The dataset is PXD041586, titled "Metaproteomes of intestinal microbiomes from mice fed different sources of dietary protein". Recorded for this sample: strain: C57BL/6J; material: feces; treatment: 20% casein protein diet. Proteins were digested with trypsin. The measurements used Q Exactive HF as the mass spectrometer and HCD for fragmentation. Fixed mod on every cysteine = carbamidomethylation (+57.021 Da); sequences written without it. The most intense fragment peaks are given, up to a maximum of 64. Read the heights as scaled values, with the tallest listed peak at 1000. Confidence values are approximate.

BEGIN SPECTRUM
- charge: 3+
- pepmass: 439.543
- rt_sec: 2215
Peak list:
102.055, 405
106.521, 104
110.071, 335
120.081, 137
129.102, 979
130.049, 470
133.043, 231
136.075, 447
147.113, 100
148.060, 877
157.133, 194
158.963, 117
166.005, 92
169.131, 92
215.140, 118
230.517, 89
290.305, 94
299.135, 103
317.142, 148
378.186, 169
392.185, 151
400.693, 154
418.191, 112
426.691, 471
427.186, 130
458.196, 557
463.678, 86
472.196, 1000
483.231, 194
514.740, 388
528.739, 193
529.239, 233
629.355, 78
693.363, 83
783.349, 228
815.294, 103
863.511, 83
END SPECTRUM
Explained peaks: 148.060 y1; 514.740 y8²⁺; 783.349 b6; 392.185 b6²⁺; 472.196 b7²⁺; 528.739 b8²⁺; 130.049 y1-H2O; 463.678 b7-NH3²⁺; 102.055 immonium E; 110.071 immonium H; 133.043 immonium C(cam); 529.239 b8²⁺ M+1
Peptide call: KCQQTHCIIE - high, 99%
Formula: C53H89N17O18S2
Theoretical neutral mass: 1315.6013 Da
Precursor neutral mass: 1315.607 Da
Cleavage: one end was not made by the enzyme